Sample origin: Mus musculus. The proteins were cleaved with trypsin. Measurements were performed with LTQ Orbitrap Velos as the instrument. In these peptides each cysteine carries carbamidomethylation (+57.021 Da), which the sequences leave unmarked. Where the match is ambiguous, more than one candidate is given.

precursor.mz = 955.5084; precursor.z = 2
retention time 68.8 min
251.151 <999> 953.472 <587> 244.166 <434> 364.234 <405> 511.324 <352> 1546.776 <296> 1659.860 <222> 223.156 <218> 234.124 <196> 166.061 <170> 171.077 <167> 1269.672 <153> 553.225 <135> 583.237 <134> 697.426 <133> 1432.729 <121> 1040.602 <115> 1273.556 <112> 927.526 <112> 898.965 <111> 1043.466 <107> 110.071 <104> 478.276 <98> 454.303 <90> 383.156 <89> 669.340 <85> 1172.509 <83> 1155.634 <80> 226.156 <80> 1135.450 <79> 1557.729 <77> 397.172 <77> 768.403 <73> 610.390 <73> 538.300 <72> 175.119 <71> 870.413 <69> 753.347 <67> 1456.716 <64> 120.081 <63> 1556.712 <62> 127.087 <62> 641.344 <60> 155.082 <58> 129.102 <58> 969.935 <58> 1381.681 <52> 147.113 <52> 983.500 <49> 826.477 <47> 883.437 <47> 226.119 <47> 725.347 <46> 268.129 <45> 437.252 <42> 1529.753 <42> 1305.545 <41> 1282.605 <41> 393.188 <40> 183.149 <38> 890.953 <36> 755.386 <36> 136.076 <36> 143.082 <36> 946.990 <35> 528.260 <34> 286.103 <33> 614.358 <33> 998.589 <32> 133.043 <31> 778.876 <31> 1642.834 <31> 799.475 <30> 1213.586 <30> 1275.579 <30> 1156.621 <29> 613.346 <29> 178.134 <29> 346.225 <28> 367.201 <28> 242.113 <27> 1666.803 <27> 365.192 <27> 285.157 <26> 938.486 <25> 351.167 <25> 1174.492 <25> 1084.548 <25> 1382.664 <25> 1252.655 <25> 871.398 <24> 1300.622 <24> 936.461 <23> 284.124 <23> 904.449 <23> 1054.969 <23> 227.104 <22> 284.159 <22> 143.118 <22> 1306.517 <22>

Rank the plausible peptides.
  LHINYNN[Deamidated]LTESVGPLPK, probability 99%

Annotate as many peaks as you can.
147.113,y1
244.166,y2
454.303,y4
511.324,y5
610.390,y6
697.426,y7
826.477,y8
927.526,y9
1040.602,y10
1155.634,y11
1269.672,y12
1432.729,y13
1546.776,y14
1659.860,y15
898.965,y16++
251.151,b2
364.234,b3
478.276,b4
641.344,b5
755.386,b6
870.413,b7
983.500,b8
1084.548,b9
1213.586,b10
1300.622,b11
1456.716,b13
129.102,y1-H2O
226.156,y2-H2O
1252.655,y12-NH3
1529.753,y14-NH3
1642.834,y15-NH3
346.225,b3-H2O
1282.605,b11-H2O
1381.681,b12-H2O
1382.664,b12-NH3
223.156,a2
613.346,a5
946.990,p-NH3++
127.087,GP-CO internal
155.082,GP internal
365.192,HIN internal
528.260,HINY internal
110.071,imm. H
136.076,imm. Y

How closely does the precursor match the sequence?
m/z calculated: 955.5045. Resulting error: +4.0 ppm.